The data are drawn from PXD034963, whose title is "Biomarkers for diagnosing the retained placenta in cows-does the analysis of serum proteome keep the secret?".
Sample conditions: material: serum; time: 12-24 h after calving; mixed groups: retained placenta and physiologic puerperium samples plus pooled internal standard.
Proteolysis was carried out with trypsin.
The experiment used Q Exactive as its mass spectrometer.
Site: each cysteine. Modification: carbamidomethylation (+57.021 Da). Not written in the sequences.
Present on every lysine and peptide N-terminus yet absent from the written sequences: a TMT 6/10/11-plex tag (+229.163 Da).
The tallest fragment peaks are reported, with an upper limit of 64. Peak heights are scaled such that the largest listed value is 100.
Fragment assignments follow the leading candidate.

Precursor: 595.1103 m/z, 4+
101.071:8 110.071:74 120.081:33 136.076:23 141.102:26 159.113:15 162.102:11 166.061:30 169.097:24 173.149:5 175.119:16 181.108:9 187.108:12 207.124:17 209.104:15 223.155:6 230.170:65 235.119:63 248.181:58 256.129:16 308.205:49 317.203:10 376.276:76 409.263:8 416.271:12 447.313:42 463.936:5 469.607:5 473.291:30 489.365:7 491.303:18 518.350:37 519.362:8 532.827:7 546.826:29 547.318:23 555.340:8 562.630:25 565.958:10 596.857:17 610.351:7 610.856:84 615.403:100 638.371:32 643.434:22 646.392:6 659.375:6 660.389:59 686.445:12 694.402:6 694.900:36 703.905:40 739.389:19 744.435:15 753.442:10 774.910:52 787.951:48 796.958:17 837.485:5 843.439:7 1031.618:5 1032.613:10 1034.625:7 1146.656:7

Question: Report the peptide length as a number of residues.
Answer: It contains 16 residues.

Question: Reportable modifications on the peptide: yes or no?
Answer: No, nothing to report.

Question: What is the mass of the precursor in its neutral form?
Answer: 2376.412 Da [(m/z − 1.00728) × 4].

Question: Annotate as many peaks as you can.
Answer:
376.28: y1 +K
447.31: y2 +A
518.35: y3 +A
615.40: y4 +P
308.21: y4²⁺
686.45: y5 +A
409.26: b3²⁺ +KTE
473.29: b4²⁺ +Q
546.83: b5²⁺ +F
610.86: b6²⁺ +Q
660.39: b7²⁺ +V
703.91: b8²⁺ +S
753.44: b9²⁺ +V
796.96: b10²⁺ +S
694.90: b8-H2O²⁺
744.44: b9-H2O²⁺
787.95: b10-H2O²⁺
837.49: b11-H2O²⁺
141.10: int AP-CO
159.11: int VS-CO
169.10: int AP
187.11: int VS
101.07: imm. Q
120.08: imm. F
230.17: cleaved tag

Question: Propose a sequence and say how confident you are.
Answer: KTEQFQVSVSVAPAAK [high, 90%]

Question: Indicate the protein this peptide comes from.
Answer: Inter-alpha-trypsin inhibitor heavy chain H4 (ITIH4, Q3T052), residues 125 to 140.